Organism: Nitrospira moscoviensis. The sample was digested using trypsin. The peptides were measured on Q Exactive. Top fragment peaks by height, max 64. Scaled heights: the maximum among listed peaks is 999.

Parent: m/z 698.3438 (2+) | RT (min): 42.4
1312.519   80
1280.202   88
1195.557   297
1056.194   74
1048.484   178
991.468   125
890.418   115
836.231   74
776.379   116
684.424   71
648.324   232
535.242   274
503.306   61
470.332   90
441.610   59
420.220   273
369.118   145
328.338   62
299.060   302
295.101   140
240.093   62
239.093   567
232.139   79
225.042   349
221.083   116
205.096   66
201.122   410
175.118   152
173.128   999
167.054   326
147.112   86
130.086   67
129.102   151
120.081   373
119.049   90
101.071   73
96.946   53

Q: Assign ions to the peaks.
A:
m/z 175.118: y1 +R
m/z 420.220: y4 +SSA
m/z 535.242: y5 +D
m/z 648.324: y6 +L
m/z 776.379: y7 +Q
m/z 890.418: y8 +N
m/z 991.468: y9 +T
m/z 1048.484: y10 +G
m/z 1195.557: y11 +F
m/z 201.122: b2 +TV
m/z 173.128: a2
m/z 205.096: internal FG
m/z 101.071: immonium Q
m/z 120.081: immonium F

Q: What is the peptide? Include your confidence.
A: TVFGTNQLDSSAR (prob. 99%)

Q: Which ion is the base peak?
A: mz=173.128; ion=a2; description=the first 2 residues (TV), charge 1+, minus CO